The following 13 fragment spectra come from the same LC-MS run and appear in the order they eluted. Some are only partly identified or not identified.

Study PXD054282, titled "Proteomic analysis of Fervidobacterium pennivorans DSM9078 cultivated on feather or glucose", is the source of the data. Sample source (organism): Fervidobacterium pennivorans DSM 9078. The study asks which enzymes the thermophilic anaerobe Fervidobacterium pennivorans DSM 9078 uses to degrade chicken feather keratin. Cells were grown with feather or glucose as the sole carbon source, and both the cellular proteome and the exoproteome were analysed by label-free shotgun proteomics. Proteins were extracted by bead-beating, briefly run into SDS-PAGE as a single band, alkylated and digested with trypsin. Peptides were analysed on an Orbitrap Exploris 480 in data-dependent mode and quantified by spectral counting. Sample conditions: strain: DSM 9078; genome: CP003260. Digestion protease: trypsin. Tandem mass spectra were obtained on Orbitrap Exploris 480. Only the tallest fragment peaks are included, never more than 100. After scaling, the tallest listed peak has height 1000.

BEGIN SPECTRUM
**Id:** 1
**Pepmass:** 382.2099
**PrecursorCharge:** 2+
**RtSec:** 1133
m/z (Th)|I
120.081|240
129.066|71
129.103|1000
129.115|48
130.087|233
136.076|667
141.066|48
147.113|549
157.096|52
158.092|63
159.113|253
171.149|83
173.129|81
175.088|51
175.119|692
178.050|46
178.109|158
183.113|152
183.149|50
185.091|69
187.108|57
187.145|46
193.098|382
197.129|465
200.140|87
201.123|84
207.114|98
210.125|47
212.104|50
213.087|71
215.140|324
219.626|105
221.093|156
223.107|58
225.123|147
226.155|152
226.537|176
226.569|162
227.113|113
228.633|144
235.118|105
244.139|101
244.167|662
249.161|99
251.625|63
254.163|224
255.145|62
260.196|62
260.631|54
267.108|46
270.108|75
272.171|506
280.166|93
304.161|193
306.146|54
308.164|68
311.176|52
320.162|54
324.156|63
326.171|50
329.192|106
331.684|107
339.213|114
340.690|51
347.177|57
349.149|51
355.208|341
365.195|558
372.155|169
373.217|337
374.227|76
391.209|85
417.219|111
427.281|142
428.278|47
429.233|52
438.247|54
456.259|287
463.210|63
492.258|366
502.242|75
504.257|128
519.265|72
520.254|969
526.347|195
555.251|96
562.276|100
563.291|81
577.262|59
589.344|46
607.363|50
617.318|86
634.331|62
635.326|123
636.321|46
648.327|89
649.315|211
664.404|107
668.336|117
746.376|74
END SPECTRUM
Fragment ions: no assignments
Peptide matches: none found
Observed mass: 762.405 Da

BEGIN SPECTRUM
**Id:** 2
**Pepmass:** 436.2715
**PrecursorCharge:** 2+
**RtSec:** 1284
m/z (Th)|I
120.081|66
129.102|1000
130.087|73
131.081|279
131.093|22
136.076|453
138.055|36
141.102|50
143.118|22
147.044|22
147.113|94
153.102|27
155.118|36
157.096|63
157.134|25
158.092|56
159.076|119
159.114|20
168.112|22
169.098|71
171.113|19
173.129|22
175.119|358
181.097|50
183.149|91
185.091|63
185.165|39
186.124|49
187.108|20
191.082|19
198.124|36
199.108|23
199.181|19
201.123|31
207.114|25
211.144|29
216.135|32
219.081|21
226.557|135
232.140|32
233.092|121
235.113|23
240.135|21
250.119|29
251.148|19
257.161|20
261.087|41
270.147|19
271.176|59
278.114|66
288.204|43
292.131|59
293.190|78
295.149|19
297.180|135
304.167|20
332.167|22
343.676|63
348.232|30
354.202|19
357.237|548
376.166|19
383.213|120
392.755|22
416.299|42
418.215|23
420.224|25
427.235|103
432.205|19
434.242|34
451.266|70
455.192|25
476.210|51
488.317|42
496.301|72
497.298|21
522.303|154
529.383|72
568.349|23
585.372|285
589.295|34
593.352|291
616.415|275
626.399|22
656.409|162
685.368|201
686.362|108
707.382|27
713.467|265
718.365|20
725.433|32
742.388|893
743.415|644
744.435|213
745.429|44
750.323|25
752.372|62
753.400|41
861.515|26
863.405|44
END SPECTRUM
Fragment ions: no assignments
Peptide matches: no confident match
Observed mass: 870.528 Da
Part of the spectrum fits: KGYAYIR (2+, m/z 435.75): 175.119 is y1+; 186.124 is b2+; 288.204 is y2+; 420.224 is b4+; 451.266 is y3+; 522.303 is y4+; 685.368 is y5+; 742.388 is y6+

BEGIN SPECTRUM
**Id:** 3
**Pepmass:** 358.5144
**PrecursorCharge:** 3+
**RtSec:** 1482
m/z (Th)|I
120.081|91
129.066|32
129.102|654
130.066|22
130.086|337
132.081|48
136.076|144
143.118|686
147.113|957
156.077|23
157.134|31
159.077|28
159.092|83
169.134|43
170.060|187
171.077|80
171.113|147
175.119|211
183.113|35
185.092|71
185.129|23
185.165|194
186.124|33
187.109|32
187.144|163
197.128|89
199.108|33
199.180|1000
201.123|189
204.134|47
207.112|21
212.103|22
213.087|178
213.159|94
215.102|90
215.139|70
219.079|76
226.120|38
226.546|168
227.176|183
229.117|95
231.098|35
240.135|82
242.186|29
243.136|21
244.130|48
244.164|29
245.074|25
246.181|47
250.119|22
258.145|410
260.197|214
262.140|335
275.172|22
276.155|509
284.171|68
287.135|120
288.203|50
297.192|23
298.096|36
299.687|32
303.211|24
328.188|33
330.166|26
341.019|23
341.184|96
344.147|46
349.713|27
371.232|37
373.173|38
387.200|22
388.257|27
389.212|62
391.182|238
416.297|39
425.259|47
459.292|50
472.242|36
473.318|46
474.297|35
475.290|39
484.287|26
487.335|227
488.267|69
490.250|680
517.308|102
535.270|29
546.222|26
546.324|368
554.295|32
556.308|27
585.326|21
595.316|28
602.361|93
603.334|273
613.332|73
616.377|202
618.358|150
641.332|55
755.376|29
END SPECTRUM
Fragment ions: 129.102 is y1-H2O+; 130.086 is y1-NH3+; 147.113 is y1+; 187.144 is a2+; 197.128 is b2-H2O+; 215.139 is b2+; 284.171 is y2+; 330.166 is b3+; 484.287 is y4+; 595.316 is y5-H2O+; 613.332 is y5+
Peptide matches:
1. TLDMETVHK (70%)
Observed mass: 1072.521 Da

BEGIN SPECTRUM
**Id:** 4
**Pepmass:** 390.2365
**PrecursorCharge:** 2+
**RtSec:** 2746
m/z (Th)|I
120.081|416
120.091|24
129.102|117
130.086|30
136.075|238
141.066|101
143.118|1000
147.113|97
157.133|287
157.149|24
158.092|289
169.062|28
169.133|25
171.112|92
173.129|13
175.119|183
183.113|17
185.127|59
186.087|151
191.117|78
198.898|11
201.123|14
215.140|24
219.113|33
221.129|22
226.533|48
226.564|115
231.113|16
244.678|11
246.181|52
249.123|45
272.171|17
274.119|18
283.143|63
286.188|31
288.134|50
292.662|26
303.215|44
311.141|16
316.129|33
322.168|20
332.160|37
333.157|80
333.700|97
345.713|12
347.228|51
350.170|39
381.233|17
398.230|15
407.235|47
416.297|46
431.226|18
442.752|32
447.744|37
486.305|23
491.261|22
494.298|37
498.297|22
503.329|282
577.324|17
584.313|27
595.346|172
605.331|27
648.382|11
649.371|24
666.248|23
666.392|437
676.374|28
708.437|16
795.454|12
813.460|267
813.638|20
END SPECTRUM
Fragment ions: no assignments
Peptide matches: not identified
Observed mass: 778.458 Da

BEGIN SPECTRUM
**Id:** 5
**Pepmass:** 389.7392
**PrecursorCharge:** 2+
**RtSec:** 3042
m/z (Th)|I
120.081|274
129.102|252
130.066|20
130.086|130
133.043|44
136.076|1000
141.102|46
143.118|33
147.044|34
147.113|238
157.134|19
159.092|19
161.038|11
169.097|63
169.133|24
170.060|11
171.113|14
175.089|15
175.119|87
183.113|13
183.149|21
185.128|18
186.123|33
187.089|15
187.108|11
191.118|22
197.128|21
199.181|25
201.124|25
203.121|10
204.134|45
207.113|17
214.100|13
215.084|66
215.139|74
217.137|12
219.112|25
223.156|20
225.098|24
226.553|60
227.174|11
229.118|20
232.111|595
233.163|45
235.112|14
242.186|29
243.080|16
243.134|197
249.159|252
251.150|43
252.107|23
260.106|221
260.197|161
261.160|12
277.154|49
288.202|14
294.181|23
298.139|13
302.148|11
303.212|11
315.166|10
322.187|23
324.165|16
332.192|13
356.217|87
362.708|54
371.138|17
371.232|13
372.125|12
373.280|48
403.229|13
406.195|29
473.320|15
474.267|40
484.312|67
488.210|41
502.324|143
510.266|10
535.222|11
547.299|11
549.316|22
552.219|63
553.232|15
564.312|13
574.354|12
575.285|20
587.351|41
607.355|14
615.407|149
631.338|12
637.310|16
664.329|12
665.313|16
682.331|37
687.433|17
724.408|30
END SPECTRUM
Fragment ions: no assignments
Peptide matches: no peptide assigned
Observed mass: 777.464 Da
Part of the spectrum fits: IFALHLAAQGK (3+, m/z 390.23): 147.113 is y1+; 204.134 is y2+; 261.160 is b2+; 332.192 is y3+; 403.229 is y4+; 474.267 is y5+; 587.351 is y6+; 724.408 is y7+

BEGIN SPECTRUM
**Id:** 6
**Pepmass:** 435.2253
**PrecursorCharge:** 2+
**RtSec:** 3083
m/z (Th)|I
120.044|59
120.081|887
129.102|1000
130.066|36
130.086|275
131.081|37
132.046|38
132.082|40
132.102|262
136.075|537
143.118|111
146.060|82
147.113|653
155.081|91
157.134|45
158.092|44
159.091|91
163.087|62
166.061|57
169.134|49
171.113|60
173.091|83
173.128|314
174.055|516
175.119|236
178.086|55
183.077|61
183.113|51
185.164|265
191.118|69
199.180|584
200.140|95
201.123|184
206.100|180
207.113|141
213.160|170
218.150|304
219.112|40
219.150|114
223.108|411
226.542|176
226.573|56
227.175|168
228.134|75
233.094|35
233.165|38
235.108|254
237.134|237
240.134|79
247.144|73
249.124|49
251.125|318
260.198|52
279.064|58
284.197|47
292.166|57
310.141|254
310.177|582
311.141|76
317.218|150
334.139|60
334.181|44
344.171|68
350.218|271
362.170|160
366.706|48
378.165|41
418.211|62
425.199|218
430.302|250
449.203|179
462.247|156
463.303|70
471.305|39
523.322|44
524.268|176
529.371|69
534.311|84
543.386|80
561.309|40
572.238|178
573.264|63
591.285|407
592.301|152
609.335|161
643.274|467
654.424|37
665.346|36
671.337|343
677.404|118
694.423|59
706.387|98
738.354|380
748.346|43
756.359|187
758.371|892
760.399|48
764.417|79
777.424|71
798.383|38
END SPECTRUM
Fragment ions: no assignments
Peptide matches: no peptide assigned
Observed mass: 868.436 Da
Part of the spectrum fits: VHLIENAVLVAK (3+, m/z 435.93): 147.113 is y1+; 218.150 is y2+; 237.134 is b2+; 317.218 is y3+; 350.218 is b3+; 430.302 is y4+; 463.303 is b4+; 529.371 is y5+; 706.387 is b6+; 777.424 is b7+

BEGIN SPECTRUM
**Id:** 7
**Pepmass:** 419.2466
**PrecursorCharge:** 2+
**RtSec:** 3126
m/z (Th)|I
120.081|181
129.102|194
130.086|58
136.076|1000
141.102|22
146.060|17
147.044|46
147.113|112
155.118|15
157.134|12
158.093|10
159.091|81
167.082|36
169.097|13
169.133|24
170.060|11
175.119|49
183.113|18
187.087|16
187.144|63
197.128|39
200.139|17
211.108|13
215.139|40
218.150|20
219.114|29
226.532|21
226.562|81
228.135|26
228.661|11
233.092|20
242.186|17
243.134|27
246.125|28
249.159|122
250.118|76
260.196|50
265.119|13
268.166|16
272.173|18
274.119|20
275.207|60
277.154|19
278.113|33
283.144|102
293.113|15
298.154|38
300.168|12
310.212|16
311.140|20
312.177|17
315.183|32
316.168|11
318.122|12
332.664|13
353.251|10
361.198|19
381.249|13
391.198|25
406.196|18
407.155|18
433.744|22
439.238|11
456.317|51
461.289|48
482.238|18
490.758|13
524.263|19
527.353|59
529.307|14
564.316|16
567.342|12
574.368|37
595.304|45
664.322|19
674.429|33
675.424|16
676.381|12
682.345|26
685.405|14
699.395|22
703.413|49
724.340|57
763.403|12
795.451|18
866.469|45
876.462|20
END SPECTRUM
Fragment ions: 120.081 is imm(F); 129.102 is y1-H2O+; 130.086 is y1-NH3+; 136.076 is imm(Y); 141.102 is int(AP-CO); 147.113 is y1+; 169.097 is int(AP); 169.133 is int(PV-CO); 197.128 is int(PV); 219.114 is int(FA); 228.661 is y4++; 242.186 is y2-H2O+; 260.196 is y2+; 268.166 is int(APV); 283.144 is a2+; 310.212 is int(PVL); 311.140 is b2+; 316.168 is int(FAP); 381.249 is int(APVL); 456.317 is y4+; 527.353 is y5+; 674.429 is y6+
Peptide matches:
1. YFAPVLK (70%)
Observed mass: 836.479 Da

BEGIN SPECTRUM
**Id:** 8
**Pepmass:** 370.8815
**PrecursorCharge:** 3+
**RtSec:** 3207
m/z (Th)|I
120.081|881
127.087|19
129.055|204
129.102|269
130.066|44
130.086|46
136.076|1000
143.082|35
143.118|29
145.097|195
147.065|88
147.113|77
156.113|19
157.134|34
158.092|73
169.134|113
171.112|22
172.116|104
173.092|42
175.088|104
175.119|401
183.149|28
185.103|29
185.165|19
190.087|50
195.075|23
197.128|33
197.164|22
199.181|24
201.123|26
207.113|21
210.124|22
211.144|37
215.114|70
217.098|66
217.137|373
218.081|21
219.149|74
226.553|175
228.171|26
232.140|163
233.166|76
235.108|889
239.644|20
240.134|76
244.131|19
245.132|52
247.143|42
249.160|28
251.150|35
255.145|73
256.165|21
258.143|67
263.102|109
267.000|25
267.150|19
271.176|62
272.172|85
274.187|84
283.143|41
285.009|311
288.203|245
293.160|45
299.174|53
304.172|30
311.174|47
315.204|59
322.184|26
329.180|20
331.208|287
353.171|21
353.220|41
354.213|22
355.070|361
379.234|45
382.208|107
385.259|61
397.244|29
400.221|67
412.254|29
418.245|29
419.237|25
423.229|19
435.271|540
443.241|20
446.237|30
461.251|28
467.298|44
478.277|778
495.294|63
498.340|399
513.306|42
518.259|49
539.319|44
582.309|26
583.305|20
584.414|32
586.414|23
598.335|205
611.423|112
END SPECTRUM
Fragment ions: 120.081 is imm(F); 136.076 is imm(Y); 158.092 is y1-NH3+; 175.119 is y1+; 240.134 is b2-H2O+; 256.165 is int(AAL); 258.143 is b2+; 271.176 is y2-NH3+; 288.203 is y2+; 311.174 is b3-H2O+; 329.180 is b3+; 382.208 is b4-H2O+; 400.221 is b4+; 418.245 is y3-NH3+; 435.271 is y3+; 495.294 is b5-H2O+; 513.306 is b5+; 598.335 is y4+
Peptide matches:
1. EKAALYFLR (98%)
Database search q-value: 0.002 | Observed mass: 1109.623 Da

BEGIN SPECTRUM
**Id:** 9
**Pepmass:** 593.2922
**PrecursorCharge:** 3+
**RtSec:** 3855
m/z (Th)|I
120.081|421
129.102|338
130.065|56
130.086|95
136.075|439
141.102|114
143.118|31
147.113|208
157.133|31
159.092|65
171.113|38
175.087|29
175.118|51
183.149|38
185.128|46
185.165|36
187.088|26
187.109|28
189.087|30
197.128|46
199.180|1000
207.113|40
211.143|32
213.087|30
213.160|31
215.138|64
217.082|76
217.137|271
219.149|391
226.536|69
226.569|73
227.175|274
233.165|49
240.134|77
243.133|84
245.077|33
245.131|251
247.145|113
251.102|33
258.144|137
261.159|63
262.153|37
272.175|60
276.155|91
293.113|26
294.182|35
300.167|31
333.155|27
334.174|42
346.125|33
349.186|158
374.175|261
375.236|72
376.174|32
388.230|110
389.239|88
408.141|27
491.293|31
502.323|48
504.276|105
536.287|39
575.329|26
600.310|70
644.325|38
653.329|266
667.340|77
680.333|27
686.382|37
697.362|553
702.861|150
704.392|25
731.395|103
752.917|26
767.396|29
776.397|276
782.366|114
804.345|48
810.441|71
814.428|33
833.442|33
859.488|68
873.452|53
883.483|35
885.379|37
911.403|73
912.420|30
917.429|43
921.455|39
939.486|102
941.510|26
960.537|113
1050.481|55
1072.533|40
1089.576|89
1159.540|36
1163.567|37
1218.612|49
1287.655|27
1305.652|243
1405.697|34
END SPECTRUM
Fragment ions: 136.075 is imm(Y); 175.118 is y1+; 240.134 is b2-H2O+; 258.144 is b2+; 262.153 is y2+; 334.174 is y5++; 375.236 is y3+; 504.276 is y4+; 667.340 is y5+; 686.382 is b6-H2O+; 704.392 is b6+; 782.366 is y6+; 911.403 is y7+
Peptide matches:
1. EKLLGYYEDYELSR (90%)
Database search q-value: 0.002 | Observed mass: 1776.855 Da
Another precursor seems to contribute: LIFVSEETKNDILEK (3+, m/z 593.32): 147.113 is y1+; 227.175 is b2+; 276.155 is y2+; 389.239 is y3+; 502.323 is y4+; 731.395 is y6+; 859.488 is y7+; 960.537 is y8+; 1089.576 is y9+; 1218.612 is y10+; 1305.652 is y11+

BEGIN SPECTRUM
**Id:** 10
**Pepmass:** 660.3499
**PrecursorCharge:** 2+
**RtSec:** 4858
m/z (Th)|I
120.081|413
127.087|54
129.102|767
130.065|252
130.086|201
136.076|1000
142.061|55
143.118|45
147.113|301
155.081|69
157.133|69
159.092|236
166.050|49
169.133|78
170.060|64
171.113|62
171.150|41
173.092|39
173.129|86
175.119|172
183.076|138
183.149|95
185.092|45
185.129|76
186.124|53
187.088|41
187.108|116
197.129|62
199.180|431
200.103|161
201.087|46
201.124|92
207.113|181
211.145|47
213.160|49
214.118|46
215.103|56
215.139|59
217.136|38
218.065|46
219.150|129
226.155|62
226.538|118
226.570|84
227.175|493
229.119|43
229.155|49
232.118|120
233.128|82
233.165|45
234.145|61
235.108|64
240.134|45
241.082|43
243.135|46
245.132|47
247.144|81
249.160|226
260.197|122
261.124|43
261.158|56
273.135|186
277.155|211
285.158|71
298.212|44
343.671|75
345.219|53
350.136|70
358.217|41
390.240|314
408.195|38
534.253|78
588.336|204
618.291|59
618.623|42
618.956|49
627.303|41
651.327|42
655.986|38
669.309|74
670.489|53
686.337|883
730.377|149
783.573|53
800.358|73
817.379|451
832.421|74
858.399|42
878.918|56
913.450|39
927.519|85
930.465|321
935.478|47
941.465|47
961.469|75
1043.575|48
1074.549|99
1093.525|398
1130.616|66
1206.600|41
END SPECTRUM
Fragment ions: 136.076 is imm(Y); 159.092 is imm(W); 175.119 is y1+; 199.180 is a2+; 227.175 is b2+; 343.671 is y6++; 390.240 is b3+; 408.195 is int(YIM); 669.309 is y6-NH3+; 686.337 is y6+; 800.358 is y7-NH3+; 817.379 is y7+; 930.465 is y8+; 1093.525 is y9+; 1206.600 is y10+
Peptide matches:
1. ILYIMPGGWNR (95%)
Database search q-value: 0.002 | Observed mass: 1318.685 Da

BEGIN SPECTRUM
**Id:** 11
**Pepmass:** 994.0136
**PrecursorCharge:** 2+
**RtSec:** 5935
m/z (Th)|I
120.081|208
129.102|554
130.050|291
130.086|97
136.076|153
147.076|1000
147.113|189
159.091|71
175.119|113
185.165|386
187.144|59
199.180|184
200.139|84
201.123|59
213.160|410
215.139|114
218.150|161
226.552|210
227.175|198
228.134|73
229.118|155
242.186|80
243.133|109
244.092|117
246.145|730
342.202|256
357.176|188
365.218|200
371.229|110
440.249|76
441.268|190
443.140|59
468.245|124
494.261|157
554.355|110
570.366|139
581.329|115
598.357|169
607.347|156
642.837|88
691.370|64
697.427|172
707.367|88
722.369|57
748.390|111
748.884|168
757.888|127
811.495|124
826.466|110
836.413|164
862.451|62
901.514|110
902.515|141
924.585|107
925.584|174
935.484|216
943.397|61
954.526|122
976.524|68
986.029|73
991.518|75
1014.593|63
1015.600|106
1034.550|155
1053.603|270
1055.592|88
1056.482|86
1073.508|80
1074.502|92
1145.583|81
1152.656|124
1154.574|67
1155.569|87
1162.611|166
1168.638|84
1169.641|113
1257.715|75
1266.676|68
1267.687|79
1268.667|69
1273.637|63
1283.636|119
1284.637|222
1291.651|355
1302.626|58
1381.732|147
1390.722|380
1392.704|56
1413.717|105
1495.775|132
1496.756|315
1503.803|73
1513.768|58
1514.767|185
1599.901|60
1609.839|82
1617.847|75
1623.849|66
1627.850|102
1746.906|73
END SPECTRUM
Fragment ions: no assignments
Peptide matches: none found
Observed mass: 1986.013 Da

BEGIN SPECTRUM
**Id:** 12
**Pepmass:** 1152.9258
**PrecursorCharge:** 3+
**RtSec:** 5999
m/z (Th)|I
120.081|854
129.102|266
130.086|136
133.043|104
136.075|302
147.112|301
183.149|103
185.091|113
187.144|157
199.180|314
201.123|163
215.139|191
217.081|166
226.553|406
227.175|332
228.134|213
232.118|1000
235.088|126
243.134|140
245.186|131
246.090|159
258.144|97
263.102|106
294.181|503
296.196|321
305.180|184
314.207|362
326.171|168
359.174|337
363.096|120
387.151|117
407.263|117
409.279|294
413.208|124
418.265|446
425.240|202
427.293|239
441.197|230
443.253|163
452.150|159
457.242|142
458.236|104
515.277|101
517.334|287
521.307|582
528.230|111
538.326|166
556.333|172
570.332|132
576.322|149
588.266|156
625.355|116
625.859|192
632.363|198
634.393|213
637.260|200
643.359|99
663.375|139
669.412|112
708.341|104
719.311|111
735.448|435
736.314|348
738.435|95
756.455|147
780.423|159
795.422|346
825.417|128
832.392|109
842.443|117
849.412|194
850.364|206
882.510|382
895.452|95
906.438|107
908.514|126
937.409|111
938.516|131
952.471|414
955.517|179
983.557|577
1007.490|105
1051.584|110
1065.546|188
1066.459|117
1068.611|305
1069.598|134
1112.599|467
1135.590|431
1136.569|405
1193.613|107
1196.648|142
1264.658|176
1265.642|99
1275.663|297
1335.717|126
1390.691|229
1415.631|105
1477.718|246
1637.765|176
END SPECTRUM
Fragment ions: no assignments
Peptide matches: no confident match
Observed mass: 3455.756 Da

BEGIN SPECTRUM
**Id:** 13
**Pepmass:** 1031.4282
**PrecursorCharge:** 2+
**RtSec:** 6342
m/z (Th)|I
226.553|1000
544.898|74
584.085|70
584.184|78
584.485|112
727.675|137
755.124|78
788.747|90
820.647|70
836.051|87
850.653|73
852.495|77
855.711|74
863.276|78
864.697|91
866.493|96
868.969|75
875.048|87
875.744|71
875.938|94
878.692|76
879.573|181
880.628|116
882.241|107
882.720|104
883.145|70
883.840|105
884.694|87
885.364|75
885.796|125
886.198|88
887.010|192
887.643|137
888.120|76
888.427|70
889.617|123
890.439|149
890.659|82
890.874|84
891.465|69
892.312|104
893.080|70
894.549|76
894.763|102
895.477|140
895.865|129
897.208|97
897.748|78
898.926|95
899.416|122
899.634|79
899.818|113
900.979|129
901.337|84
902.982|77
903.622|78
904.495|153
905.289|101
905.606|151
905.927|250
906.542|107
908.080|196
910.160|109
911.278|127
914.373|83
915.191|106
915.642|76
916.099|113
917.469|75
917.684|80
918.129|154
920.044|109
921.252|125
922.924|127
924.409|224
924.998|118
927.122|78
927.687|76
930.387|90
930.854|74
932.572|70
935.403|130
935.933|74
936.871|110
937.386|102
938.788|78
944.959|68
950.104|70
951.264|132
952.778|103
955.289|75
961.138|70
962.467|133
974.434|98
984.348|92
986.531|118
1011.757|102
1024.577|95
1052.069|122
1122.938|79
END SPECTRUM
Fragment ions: no assignments
Peptide matches: none found
Observed mass: 2060.842 Da